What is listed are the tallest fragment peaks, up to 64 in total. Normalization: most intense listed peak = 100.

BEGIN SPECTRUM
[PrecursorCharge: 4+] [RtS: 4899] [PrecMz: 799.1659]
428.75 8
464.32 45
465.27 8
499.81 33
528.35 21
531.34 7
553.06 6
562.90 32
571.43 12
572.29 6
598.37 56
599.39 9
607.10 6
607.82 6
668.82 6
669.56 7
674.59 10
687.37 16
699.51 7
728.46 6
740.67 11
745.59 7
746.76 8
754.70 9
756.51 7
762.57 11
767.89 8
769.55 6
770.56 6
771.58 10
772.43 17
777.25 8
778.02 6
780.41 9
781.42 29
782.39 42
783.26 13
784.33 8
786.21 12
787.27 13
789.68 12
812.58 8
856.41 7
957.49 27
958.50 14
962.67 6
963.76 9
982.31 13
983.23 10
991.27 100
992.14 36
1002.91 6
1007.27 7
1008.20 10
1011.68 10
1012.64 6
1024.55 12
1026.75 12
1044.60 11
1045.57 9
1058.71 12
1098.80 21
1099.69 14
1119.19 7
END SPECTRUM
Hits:
* [+229.1629]-M[+15.9949]M[+15.9949]GFQAAGSAPLVTGEIVQSPDTIATAIR	highly likely, 90%
PTMs: a TMT 6/10/11-plex tag on the N-terminus, oxidation on M1 and oxidation on M2; Monoisotopic mass: 3192.6362 Da; Explained intensity: 35%; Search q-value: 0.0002; Precursor neutral mass: 3192.634 Da; Order not fixed by the main ion series: M1-Q5, G8-S9, P11-T14, G15-V18, P21-D22, T23-I24, A25-R29
Fragment matches: y5 = 531.34, y7 = 745.59, y9 = 957.49, y10 = 1044.60, y15²⁺ = 786.21, y19²⁺ = 991.27, y20²⁺ = 1026.75, y22²⁺ = 1098.80, b5 = 856.41, b6²⁺ = 464.32, b7²⁺ = 499.81, b14²⁺ = 812.58, b18²⁺ = 1011.68, b20²⁺ = 1119.19, y9 isotope = 958.50

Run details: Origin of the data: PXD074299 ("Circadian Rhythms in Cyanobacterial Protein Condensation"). Species of origin: Synechococcus elongatus PCC 7942 = FACHB-805. The study asks how the circadian clock controls glycogen metabolism in the cyanobacterium Synechococcus elongatus PCC 7942, focusing on rhythmic condensation of glycogen synthase GlgA. Cells collected at dawn and dusk were separated into insoluble pellet and soluble supernatant fractions, and their proteomes were compared by TMT-labelled quantitative proteomics. Sample details: strain: PCC 7942; time: dawn; extract: soluble supernatant fraction. Digestion was done with trypsin. The instrument in this experiment was Orbitrap Fusion Lumos; ions were fragmented by CID. Fragment m/z values are accurate only to about 0.5.